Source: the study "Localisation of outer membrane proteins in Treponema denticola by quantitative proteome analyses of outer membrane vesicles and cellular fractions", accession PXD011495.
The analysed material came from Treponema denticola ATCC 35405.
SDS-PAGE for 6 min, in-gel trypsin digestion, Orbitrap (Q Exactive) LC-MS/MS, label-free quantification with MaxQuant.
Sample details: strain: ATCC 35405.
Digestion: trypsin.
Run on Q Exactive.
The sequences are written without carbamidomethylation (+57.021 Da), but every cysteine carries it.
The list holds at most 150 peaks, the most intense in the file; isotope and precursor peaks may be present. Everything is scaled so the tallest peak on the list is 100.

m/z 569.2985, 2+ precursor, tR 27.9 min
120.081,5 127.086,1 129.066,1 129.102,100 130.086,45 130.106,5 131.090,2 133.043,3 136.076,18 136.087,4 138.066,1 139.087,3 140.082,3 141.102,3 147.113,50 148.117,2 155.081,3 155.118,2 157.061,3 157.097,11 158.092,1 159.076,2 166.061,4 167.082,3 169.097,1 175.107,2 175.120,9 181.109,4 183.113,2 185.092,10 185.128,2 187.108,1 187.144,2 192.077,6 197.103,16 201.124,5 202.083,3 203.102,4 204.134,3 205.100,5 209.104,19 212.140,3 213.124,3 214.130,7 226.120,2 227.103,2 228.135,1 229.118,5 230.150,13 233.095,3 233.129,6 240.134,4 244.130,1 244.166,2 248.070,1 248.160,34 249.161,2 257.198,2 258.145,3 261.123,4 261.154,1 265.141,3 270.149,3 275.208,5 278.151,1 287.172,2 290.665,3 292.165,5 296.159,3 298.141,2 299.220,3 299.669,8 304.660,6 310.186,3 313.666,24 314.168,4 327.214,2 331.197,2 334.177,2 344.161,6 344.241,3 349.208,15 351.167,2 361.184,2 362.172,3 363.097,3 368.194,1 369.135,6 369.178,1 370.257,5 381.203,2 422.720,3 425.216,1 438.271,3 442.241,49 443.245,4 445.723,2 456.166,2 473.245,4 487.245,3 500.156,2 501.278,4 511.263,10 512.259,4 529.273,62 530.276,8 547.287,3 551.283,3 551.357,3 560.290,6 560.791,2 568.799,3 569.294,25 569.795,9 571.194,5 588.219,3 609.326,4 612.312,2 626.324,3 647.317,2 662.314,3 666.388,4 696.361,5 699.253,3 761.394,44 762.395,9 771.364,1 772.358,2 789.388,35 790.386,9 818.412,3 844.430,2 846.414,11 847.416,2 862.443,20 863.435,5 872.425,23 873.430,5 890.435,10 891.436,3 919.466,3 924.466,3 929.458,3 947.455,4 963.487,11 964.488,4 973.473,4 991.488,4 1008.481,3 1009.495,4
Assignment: GRLDSPYTTK
Assignment confidence: firm, 99%
Mods: none; Share of listed intensity explained: 71%; Cleavages seen: 8 of 9; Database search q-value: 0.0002; From protein: Antigen, putative (TDE_2068, Q73KZ9); Position in protein: 705-714; Species: Treponema denticola; Stretches of unproven order: G1-R2
Peak labels: 129.10 y1-H2O, 529.27 b5, 147.11 y1, 442.24 b4, 130.09 y1-NH3, 761.39 a7, 789.39 b7, 248.16 y2, 313.67 b6^2, 872.43 b8-H2O, 862.44 a8, 136.08 Y immonium, 197.10 b2-NH3, 349.21 y3, 230.15 y2-H2O, 157.10 SP-CO internal, 963.49 a9, 511.26 b5-H2O, 890.44 b8, 185.09 SP internal, 790.39 b7 13C, 762.40 a7 13C, 530.28 b5 13C, 214.13 b2, 304.66 b6-H2O^2, 233.13 PY-CO internal, 560.29 prec-H2O^2, 344.16 PYT-H2O internal, 229.12 LD internal, 873.43 b8-H2O 13C, 201.12 LD-CO internal, 696.36 y6, 130.11 y1-H2O 13C, 609.33 y5, 443.25 b4 13C, 501.28 a5, 991.49 b9, 314.17 b6^2 13C, 964.49 a9 13C, 261.12 PY internal, 973.47 b9-H2O, 203.10 TT internal, 487.25 b9-H2O^2, 296.16 y5-H2O^2, 626.32 b6, 924.47 y8, 265.14 b5^2, 362.17 PYT internal, 299.22 a3, 167.08 SP-H2O internal, 891.44 b8 13C, 310.19 b3-NH3, 772.36 b7-NH3, 331.20 y3-H2O, 327.21 b3, 249.16 y2 13C, 445.72 b8^2, 560.79 prec-H2O^2 13C, 148.12 y1 13C, 131.09 y1-NH3 13C, 175.11 TT-CO internal, 425.22 b4-NH3